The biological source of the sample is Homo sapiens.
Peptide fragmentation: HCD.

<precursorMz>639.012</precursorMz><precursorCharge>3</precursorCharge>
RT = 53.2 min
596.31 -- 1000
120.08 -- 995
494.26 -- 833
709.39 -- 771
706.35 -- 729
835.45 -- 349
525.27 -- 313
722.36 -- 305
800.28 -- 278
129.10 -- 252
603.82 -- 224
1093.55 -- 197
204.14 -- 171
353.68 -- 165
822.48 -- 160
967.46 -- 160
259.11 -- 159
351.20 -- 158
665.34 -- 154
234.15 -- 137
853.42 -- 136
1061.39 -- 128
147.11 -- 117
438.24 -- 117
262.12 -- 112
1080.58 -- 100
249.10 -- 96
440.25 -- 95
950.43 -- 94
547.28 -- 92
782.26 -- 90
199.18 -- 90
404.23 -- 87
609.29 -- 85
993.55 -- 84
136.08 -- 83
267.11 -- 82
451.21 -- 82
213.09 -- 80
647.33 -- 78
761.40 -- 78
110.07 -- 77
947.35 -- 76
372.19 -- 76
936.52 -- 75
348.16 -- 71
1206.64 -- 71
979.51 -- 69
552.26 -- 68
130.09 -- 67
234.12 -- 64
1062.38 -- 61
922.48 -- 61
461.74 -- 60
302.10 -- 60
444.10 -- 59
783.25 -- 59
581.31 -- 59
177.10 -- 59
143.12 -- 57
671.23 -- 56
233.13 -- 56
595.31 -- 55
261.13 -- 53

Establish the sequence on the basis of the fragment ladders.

Converting the precursor at m/z 639.012 (3+) to neutral mass gives 1914.014 Da.

y series from the C-terminal end, starting value H2O + H+ (19.018):
y1 147.11: +128.09 = K
y2 204.14: +57.03 = G
y3 351.20: +147.06 = F
y4 438.24: +87.04 = S
y5 525.27: +87.03 = S
y6 596.31: +71.04 = A
y7 709.39: +113.08 = L/I
y8 822.48: +113.09 = L/I
y9 936.52: +114.04 = N
y10 993.55: +57.03 = G
y11 1080.58: +87.03 = S
From: last y ion; to: whole peptide (MH+); difference: 834.44 = an unresolved gap

b series | from N-terminus | start H+ (1.007):
b? 451.21: +450.20 = an unresolved gap
b? 552.26: +101.05 = T
b? 665.34: +113.08 = L/I
b? 722.36: +57.02 = G
b? 835.45: +113.09 = L/I
b? 922.48: +87.03 = S
b? 979.51: +57.03 = G
b? 1093.55: +114.04 = N

From these steps alone: {450.20}TLGLSGNLLASSFGK. Leu and Ile weigh the same, so both are written L.

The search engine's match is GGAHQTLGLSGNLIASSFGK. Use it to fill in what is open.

450.20 Da is GGAHQ, whose residues add up to 450.198.
Calculated mass 1913.996 Da; observed 1914.014 Da.

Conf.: 99%
Fragment assignments: 110.07 = H immonium; 120.08 = F immonium; 129.10 = y1-H2O; 130.09 = y1-NH3; 147.11 = y1; 204.14 = y2; 259.11 = internal SGN; 351.20 = y3; 372.19 = internal LSGN; 438.24 = y4; 451.21 = b5; 461.74 = b10++; 525.27 = y5; 547.28 = b12++; 552.26 = b6; 595.31 = b13-NH3++; 596.31 = y6; 603.82 = b13++; 647.33 = b7-H2O; 665.34 = b7; 709.39 = y7; 722.36 = b8; 822.48 = y8; 835.45 = b9; 922.48 = b10; 936.52 = y9; 979.51 = b11; 993.55 = y10; 1080.58 = y11; 1093.55 = b12